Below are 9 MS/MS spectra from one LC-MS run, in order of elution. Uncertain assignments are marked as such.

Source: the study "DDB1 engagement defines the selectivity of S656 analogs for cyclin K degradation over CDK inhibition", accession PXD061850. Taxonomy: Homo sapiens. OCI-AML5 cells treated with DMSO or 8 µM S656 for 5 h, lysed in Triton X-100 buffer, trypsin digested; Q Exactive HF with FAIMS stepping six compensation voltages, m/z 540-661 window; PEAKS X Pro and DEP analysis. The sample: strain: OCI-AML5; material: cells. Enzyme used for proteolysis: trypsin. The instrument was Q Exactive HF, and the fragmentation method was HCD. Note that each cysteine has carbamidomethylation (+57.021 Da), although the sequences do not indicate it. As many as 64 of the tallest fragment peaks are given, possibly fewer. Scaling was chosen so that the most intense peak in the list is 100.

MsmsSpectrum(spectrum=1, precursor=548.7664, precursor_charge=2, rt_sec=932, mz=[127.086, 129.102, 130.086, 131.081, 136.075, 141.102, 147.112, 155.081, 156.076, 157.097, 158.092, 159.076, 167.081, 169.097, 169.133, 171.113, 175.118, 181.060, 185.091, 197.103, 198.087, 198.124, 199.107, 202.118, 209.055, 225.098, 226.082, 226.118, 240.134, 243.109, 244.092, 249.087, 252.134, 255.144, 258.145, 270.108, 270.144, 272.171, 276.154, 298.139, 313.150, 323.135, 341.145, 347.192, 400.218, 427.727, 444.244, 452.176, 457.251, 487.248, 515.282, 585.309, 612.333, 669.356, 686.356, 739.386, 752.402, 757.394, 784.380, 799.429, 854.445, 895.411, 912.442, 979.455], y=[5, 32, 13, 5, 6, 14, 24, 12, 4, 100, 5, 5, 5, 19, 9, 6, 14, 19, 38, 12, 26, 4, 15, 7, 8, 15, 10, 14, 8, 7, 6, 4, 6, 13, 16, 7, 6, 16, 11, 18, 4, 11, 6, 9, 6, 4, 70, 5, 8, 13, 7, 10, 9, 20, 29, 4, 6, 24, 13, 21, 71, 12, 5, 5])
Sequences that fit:
- (+26)-SAQDGPAPAEK, likely, 80%
Observed mass: 1095.518 Da
Annotated peaks: 157.097 a2 | 444.244 y4 | 185.091 b2 | 129.102 y1-H2O | 147.112 y1 | 669.356 y7 | 298.139 internal PAE | 258.145 y5++ | 226.118 internal GPA | 784.380 y8 | 130.086 y1-NH3 | 895.411 y9-NH3 | 276.154 y2 | 612.333 y6 | 347.192 y3 | 240.134 internal APA | 515.282 y5 | 270.108 internal DGP | 341.145 internal DGPA | 912.442 y9 | 167.081 b2-H2O | 313.150 b3

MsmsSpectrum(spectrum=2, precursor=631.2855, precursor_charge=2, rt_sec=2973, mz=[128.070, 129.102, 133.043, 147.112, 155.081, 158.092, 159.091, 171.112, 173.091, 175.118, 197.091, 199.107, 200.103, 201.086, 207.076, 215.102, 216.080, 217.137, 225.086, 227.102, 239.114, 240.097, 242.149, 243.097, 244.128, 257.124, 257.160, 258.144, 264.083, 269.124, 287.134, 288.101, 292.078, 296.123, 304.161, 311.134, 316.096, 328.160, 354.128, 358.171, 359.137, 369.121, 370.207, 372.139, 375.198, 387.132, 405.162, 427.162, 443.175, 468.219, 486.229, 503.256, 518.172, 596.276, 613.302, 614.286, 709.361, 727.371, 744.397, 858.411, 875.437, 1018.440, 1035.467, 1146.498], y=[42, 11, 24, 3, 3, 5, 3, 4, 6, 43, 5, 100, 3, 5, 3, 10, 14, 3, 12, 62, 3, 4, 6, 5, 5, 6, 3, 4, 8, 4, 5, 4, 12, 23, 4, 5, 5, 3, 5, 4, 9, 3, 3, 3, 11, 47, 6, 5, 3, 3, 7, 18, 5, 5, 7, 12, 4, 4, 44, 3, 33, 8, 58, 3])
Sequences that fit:
- (+26)-AECMLQQAER, probable, 85%
Precursor mass error: -2.1 ppm
Intensity explained: 74%
Protein's organism: Homo sapiens
Observed mass: 1260.556 Da
Order not shown by the fragments: A1-E2, L5-Q6
Annotated peaks: 199.107 a2 | 227.102 b2 | 1035.467 y8 | 387.132 b3 | 744.397 y6 | 175.118 y1 | 875.437 y7 | 133.043 immonium C(cam) | 503.256 y4 | 614.286 y5-NH3 | 292.078 internal CM | 375.198 y3 | 359.137 a3 | 264.083 internal CM-CO | 1018.440 y8-NH3 | 486.229 y4-NH3 | 613.302 y5-H2O | 405.162 internal CML | 257.124 internal QQ | 173.091 internal AE-CO | 242.149 internal LQ | 201.086 internal AE | 158.092 y1-NH3 | 287.134 y2-NH3 | 518.172 b4 | 304.161 y2 | 358.171 y3-NH3 | 727.371 y6-NH3 | 858.411 y7-NH3 | 370.207 internal LQQ | 369.121 b3-H2O | 200.103 internal QA | 328.160 internal QQA | 1146.498 y9-H2O

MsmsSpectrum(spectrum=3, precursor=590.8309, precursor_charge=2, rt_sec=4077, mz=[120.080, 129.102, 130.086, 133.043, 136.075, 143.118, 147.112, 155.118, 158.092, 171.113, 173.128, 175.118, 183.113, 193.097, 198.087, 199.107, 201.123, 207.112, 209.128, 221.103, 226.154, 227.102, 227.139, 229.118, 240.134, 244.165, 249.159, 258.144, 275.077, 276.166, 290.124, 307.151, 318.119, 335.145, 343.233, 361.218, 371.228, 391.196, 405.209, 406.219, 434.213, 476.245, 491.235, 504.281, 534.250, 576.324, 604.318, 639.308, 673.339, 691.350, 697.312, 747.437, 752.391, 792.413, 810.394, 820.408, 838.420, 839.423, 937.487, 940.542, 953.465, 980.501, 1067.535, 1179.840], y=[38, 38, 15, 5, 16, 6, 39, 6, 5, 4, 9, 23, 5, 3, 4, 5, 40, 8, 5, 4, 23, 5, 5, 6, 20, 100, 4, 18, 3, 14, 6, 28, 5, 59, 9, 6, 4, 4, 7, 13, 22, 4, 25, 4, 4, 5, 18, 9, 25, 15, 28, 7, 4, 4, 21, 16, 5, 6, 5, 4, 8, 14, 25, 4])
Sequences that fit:
- (+26)-NGHVGISFVPK, probable, 85%
Precursor mass error: +6.1 ppm
Intensity explained: 70%
Protein's organism: Homo sapiens
Observed mass: 1179.647 Da
Order not shown by the fragments: N1-G2
Annotated peaks: 244.165 y2 | 335.145 b3 | 201.123 internal IS | 147.112 y1 | 120.080 immonium F | 129.102 y1-H2O | 307.151 a3 | 491.235 b5 | 673.339 b7-H2O | 226.154 y2-H2O | 434.213 b4 | 240.134 internal GIS-H2O | 604.318 b6 | 258.144 internal GIS | 820.408 b8-H2O | 130.086 y1-NH3 | 691.350 b7 | 406.219 a4 | 173.128 internal IS-CO | 343.233 y3 | 405.209 internal GISF | 747.437 y7 | 143.118 internal GI-CO | 576.324 a6 | 227.139 y2-NH3 | 838.420 b8 | 183.113 internal IS-H2O | 318.119 b3-NH3 | 937.487 b9 | 198.087 b2 | 171.113 internal GI

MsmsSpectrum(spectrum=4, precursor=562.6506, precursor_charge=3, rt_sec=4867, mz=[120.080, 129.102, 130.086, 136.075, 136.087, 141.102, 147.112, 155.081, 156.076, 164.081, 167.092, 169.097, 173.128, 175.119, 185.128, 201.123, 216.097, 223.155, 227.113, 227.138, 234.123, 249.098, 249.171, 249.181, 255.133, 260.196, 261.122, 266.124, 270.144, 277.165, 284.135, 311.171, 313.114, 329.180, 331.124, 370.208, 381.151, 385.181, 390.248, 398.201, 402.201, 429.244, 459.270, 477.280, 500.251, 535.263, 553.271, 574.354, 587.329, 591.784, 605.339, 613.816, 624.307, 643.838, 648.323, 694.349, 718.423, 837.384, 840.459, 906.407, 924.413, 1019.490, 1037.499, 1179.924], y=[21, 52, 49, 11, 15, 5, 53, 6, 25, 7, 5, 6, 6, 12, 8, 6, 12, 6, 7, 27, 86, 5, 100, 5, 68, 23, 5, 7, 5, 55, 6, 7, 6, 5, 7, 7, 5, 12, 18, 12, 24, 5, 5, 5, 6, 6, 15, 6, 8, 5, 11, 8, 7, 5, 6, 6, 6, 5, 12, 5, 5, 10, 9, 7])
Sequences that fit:
- (+26)-LHISQLQHENSILK, probable, 90%
Precursor mass error: +2.3 ppm
Intensity explained: 47%
Protein's organism: Homo sapiens
Observed mass: 1684.930 Da
Order not shown by the fragments: L1-H2, H8-E9, S11-I12
Annotated peaks: 249.171 a2 | 277.165 b2 | 147.112 y1 | 129.102 y1-H2O | 130.086 y1-NH3 | 260.196 y2 | 390.248 b3 | 840.459 y7 | 605.339 b5 | 587.329 b5-H2O | 613.816 b10++ | 331.124 internal ENS | 311.171 internal ISQ-H2O | 370.208 internal QLQ | 574.354 y5 | 313.114 internal ENS-H2O | 718.423 b6 | 648.323 b11-H2O++ | 329.180 internal ISQ | 477.280 b4 | 459.270 b4-H2O | 381.151 internal HEN

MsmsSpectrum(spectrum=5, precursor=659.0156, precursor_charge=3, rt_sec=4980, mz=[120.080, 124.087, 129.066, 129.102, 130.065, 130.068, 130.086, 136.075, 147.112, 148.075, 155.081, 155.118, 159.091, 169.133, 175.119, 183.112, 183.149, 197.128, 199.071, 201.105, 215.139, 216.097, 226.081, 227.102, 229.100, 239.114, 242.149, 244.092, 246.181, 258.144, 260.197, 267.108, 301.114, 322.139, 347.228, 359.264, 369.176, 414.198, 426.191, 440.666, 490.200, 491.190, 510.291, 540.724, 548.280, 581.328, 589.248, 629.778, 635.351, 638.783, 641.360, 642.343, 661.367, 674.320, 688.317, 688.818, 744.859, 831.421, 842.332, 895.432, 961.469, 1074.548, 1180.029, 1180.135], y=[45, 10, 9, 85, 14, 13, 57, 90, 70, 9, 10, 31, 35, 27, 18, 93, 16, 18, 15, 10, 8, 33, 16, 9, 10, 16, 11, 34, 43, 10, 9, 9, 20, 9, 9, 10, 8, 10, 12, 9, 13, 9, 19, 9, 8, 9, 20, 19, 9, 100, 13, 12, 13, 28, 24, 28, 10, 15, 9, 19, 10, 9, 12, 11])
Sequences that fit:
- (+26)-VGLTHTMEHEDVIQIVK, probable, 85%
Precursor mass error: +0.3 ppm
Intensity explained: 44%
Protein's organism: Homo sapiens
Observed mass: 1974.025 Da
Order not shown by the fragments: V1-G2, L3-T6, M7-E8, H9-D11
Annotated peaks: 638.783 b11++ | 183.112 b2 | 129.102 y1-H2O | 147.112 y1 | 130.086 y1-NH3 | 246.181 y2 | 155.118 a2 | 688.818 b12++ isotope | 688.317 b12++ | 629.778 b11-H2O++ | 895.432 b8 | 831.421 y14-H2O++ | 744.859 b13++ | 359.264 y3 | 635.351 b6

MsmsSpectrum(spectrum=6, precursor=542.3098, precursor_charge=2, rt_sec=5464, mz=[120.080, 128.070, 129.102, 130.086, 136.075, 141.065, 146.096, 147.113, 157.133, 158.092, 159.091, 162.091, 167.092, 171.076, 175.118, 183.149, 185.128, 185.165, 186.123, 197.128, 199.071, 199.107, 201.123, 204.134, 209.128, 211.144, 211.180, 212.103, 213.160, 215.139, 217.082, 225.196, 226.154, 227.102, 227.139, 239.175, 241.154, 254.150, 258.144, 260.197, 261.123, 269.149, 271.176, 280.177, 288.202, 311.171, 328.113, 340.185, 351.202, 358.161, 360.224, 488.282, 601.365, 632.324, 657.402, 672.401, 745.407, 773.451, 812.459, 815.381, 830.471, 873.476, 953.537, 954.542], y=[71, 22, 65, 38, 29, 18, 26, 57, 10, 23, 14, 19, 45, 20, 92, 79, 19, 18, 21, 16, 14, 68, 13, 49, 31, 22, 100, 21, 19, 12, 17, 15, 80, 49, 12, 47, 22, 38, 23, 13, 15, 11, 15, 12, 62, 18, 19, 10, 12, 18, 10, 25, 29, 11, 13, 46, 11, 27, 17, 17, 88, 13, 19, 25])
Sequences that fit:
- (+26)-NLGTALAELR, probable, 85%
Precursor mass error: -3.1 ppm
Intensity explained: 30%
Protein's organism: Homo sapiens
Observed mass: 1082.605 Da
Order not shown by the fragments: A7-E8
Annotated peaks: 175.118 y1 | 830.471 y8 | 226.154 a2 | 288.202 y2 | 672.401 y6 | 254.150 b2 | 601.365 y5 | 773.451 y7 | 488.282 y4 | 158.092 y1-NH3 | 311.171 b3 | 141.065 b1 | 812.459 y8-H2O | 271.176 y2-NH3

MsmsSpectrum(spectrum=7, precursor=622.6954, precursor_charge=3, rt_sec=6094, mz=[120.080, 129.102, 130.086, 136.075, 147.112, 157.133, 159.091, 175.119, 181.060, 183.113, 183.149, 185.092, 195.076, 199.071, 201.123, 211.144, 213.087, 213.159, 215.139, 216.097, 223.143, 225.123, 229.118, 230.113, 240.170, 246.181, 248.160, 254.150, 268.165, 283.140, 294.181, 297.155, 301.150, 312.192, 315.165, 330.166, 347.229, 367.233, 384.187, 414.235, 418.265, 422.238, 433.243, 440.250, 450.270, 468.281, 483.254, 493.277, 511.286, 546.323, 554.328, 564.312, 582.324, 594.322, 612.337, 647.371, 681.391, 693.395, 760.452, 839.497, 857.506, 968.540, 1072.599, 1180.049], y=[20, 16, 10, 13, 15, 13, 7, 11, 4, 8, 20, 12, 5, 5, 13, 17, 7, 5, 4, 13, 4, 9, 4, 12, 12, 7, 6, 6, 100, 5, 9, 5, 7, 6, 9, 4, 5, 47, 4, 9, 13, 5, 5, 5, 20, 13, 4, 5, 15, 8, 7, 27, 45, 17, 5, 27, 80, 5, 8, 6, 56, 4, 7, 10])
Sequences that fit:
- (+26)-LQVTNVLSQPLTQATVK, probable, 90%
Precursor mass error: +1.2 ppm
Intensity explained: 78%
Protein's organism: Homo sapiens
Observed mass: 1865.064 Da
Order not shown by the fragments: L1-Q2, S8-Q9
Annotated peaks: 268.165 b2 | 681.391 b6 | 857.506 y8 | 367.233 b3 | 582.324 b5 | 564.312 b5-H2O | 647.371 y6 | 450.270 b4-H2O | 183.149 internal PL-CO | 211.144 internal PL | 129.102 y1-H2O | 147.112 y1 | 511.286 internal PLTQA | 418.265 y4 | 216.097 internal TN | 201.123 y4-NH3++ | 468.281 b4 | 240.170 a2 | 230.113 internal TQ | 130.086 y1-NH3 | 414.235 internal VTNV | 315.165 internal VTN | 294.181 internal PLT-H2O | 546.323 y5 | 760.452 y7 | 246.181 y2 | 1072.599 y10 | 554.328 a5 | 301.150 internal TQA | 312.192 internal PLT | 839.497 y8-H2O | 440.250 internal QPLT | 283.140 internal TQA-H2O | 612.337 internal PLTQAT | 213.159 internal VL | 297.155 internal VTN-H2O | 347.229 y3 | 968.540 y9-NH3 | 215.139 internal LT

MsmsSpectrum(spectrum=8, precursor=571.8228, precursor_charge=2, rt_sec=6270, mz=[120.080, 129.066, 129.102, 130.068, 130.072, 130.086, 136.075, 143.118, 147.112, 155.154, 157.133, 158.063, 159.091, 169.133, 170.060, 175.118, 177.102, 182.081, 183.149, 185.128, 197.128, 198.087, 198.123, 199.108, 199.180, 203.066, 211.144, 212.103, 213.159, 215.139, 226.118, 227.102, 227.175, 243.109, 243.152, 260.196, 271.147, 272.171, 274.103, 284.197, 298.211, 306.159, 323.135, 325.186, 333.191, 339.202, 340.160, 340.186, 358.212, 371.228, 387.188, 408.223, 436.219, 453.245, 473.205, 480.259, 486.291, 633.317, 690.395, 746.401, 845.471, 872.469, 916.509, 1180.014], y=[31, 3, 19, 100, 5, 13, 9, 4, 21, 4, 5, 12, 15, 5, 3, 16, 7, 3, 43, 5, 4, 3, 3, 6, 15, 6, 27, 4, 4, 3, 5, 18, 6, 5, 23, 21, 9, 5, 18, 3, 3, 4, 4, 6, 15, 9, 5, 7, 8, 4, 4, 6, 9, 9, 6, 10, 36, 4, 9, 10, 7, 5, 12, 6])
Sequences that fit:
- (+26)-LAQNPLFWK, probable, 85%
Precursor mass error: +2.3 ppm
Intensity explained: 35%
Protein's organism: Homo sapiens
Observed mass: 1141.631 Da
Order not shown by the fragments: L1-A2, P5-L6
Annotated peaks: 183.149 a2 | 120.080 immonium F | 211.144 b2 | 147.112 y1 | 129.102 y1-H2O | 333.191 y2 | 159.091 immonium W | 130.086 y1-NH3 | 480.259 y3 | 339.202 b3 | 453.245 b4 | 690.395 y5 | 436.219 b4-NH3 | 358.212 internal PLF | 325.186 internal NPL | 340.160 internal QNP

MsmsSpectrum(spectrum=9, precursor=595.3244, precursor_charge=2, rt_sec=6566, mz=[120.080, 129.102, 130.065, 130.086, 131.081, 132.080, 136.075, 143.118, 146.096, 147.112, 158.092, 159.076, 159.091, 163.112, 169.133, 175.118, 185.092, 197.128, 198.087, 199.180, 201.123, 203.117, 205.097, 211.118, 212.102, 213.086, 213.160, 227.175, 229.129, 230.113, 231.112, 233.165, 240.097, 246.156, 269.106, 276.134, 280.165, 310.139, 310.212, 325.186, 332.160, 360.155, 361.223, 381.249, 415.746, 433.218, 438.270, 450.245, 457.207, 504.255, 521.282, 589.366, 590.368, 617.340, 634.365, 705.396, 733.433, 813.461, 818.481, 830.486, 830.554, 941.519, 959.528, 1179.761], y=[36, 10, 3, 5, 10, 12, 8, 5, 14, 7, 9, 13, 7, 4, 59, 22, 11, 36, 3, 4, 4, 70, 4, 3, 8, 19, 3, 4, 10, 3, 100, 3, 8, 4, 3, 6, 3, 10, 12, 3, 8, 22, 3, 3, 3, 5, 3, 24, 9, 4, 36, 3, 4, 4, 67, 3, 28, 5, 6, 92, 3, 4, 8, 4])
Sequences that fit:
- (+26)-FGEPVLAGFAR, probable, 85%
Precursor mass error: +4.3 ppm
Intensity explained: 78%
Protein's organism: Homo sapiens
Observed mass: 1188.634 Da
Order not shown by the fragments: F1-G2, G8-F9
Annotated peaks: 231.112 b2 | 830.486 y8 | 203.117 a2 | 634.365 y6 | 169.133 internal PV-CO | 521.282 y5 | 120.080 immonium F | 197.128 internal PV | 733.433 y7 | 450.245 y4 | 175.118 y1 | 360.155 b3 | 146.096 a1 | 310.212 internal PVL | 229.129 y2-NH3 | 158.092 y1-NH3 | 457.207 b4 | 959.528 y9 | 332.160 a3 | 276.134 internal AGF | 813.461 y8-NH3 | 433.218 y4-NH3 | 941.519 y9-H2O | 617.340 y6-NH3 | 504.255 y5-NH3 | 205.097 internal GF | 246.156 y2 | 415.746 y8++ | 381.249 internal PVLA | 438.270 internal PVLAG | 213.160 internal VL